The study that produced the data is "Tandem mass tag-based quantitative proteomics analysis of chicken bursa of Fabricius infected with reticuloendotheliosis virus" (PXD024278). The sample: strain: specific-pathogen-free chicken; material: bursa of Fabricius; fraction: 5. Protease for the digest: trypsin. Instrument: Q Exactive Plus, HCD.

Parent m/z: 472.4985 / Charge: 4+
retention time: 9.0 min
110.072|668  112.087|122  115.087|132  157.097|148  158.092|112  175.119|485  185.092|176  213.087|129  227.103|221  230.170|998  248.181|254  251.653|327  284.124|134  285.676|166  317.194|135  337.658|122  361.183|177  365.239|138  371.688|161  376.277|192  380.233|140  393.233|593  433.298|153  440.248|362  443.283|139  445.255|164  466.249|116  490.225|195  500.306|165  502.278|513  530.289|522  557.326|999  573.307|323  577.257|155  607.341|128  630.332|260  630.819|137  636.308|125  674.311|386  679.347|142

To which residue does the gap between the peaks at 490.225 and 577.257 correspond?
The distance between the peaks is 87.032, which fits the residue mass of serine (S), 87.032.

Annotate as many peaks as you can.
110.072,imm(H)
112.087,imm(R-NH3)
157.097,int PS-CO
158.092,y1-NH3
175.119,y1
185.092,int PS
213.087,int PD
230.170,intact tag
337.658,y6²⁺
361.183,y3
365.239,a1
371.688,b4²⁺
393.233,b1
490.225,y4
530.289,b2
573.307,y8²⁺
577.257,y5
607.341,b6²⁺
630.819,y9²⁺
674.311,y6
679.347,y10²⁺

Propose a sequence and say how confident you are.
1. [+229.1629]-YHPDK[+229.1629]NPSEGER (0.99)

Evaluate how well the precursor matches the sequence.
Referenced to the computed m/z of 472.4995, the error is -2.1 ppm.

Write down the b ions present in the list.
b1, b2, b4 and b6.